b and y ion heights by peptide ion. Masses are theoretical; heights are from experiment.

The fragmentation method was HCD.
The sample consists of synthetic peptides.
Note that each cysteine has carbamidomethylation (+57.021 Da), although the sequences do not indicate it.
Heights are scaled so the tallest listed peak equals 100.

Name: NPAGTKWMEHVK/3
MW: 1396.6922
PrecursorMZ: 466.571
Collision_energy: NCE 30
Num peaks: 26
147.1128 40 y1
192.1237 2 y3^2+
246.1812 27 y2
256.6450 10 y4^2+
283.1401 3 b3
285.1557 7 b6^2+
322.1653 5 y5^2+
378.1954 10 b7^2+
383.2401 30 y3
415.2049 9 y6^2+
443.7156 2 b8^2+
512.2827 66 y4
529.7762 2 y8^2+
558.2869 15 y9^2+
569.3042 20 b6
576.7664 11 b10^2+
593.8055 21 y10^2+
626.3006 7 b11^2+
642.3319 32 y11^2+
643.3232 100 y5
755.3835 9 b7
829.4025 68 y6
886.4240 2 b8
957.4975 1 y7
1015.4666 4 b9
1115.5667 2 y9

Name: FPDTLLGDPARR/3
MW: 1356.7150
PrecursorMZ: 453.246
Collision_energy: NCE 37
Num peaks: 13
175.1190 21 y1
245.1284 2 b2
250.1586 100 y4^2+
336.1828 3 y6^2+
392.7249 10 y7^2+
402.2572 2 y3
449.2669 6 y8^2+
499.3099 27 y4
499.7907 21 y9^2+
557.3042 20 y10^2+
605.8306 6 y11^2+
671.3583 5 y6
784.4424 3 y7

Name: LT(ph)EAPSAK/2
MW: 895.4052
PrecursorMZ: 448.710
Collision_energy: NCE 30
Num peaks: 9
147.1128 13 y1
201.6210 2 y4^2+
218.1499 8 y2
295.1053 5 b2
305.1819 7 y3
402.2347 100 y4
473.2718 63 y5
602.3144 50 y6
783.3284 7 y7

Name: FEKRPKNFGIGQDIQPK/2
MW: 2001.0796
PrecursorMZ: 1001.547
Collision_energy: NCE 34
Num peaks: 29
147.1128 15 y1
244.1656 100 y2
277.1183 2 b2
372.2242 8 y3
485.3082 14 y4
561.3143 20 b4
600.3351 4 y5
609.3431 11 b10^2+
637.8538 3 b11^2+
701.8831 8 b12^2+
728.3937 2 y6
759.3966 55 b13^2+
785.4152 6 y7
786.4621 6 b6
815.9387 19 b14^2+
863.4916 16 y15^2+
879.9680 47 b15^2+
898.4993 3 y8
900.5050 6 b7
955.5208 4 y9
1047.5735 6 b8
1104.5948 5 b9
1217.6790 9 b10
1274.7004 4 b11
1402.7590 4 b12
1441.7798 3 y13
1517.7859 40 b13
1630.8700 9 b14
1758.9286 15 b15

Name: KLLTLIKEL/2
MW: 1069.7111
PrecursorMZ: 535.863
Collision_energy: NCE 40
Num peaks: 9
132.1019 71 y1
242.1863 88 b2
355.2704 35 b3
389.2395 100 y3
456.3181 18 b4
502.3235 24 y4
569.4021 47 b5
682.4861 29 b6
716.4553 12 y6

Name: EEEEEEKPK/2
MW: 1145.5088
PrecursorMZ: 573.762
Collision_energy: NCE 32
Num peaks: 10
147.1128 22 y1
244.1656 100 y2
259.0925 75 b2
372.2605 34 y3
388.1351 26 b3
501.3031 35 y4
509.2404 43 y8^2+
630.3457 54 y5
759.3883 68 y6
888.4309 59 y7

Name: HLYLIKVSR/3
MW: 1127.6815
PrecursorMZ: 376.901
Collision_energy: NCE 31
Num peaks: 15
175.1190 28 y1
245.1608 7 y4^2+
251.1503 60 b2
262.1510 32 y2
301.7029 2 y5^2+
358.2449 3 y6^2+
361.2194 100 y3
414.2136 78 b3
439.7766 6 y7^2+
489.3144 93 y4
527.2977 47 b4
602.3984 24 y5
640.3817 6 b5
715.4825 10 y6
878.5458 3 y7